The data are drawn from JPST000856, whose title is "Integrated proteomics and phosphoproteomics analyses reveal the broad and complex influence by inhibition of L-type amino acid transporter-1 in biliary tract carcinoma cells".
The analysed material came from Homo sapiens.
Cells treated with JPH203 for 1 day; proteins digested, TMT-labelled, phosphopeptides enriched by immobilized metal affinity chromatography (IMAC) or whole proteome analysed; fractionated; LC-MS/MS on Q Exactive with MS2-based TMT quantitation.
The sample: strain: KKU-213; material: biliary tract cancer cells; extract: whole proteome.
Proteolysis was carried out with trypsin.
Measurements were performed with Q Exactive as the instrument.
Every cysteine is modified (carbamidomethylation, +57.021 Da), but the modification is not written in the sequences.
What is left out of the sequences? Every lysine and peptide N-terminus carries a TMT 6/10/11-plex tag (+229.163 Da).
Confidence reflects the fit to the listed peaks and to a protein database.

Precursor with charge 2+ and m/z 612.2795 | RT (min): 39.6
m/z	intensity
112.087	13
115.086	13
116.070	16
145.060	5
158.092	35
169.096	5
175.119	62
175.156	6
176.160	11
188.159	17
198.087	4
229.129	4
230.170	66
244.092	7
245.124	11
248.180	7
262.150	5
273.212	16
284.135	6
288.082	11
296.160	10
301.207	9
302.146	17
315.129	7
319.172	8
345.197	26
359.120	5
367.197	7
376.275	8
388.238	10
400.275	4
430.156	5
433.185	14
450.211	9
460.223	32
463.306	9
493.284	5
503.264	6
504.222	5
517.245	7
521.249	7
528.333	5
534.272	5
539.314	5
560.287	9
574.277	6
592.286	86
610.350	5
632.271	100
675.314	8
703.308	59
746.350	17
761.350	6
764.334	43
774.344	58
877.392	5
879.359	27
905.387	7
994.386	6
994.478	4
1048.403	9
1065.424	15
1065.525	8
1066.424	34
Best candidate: DDGDAAMGSR (0.99)
PTMs: only the fixed ones; Elemental formula: C44[13C]4H79N14[15N]O20S; Calculated mass: 1222.5451 Da; Precursor mass error: -0.5 ppm; Explained intensity: 73%; Cleavages seen: 9 of 9; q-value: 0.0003; Protein: Enhancer of mRNA-decapping protein 4 (EDC4, Q6P2E9); Position in protein: 928-937; Residues the ladder does not order: none
Peaks accounted for:
mz,ion
632.271,b4
592.286,y6
230.170,intact tag
175.119,y1
703.308,b5
774.344,b6
764.334,y8
158.092,y1-17
460.223,b2
879.359,y9
345.197,b1
302.146,y3-17
746.350,a6
433.185,y4-17
112.087,imm. R-17
245.124,y2-17
288.082,int. DGD
450.211,y4
675.314,a5
319.172,y3
905.387,b7
315.129,int. GDAA
517.245,b3
244.092,int. GDA
521.249,y5
574.277,y6-18
877.392,a7
504.222,y5-17
359.120,int. DGDA
262.150,y2
145.060,int. GS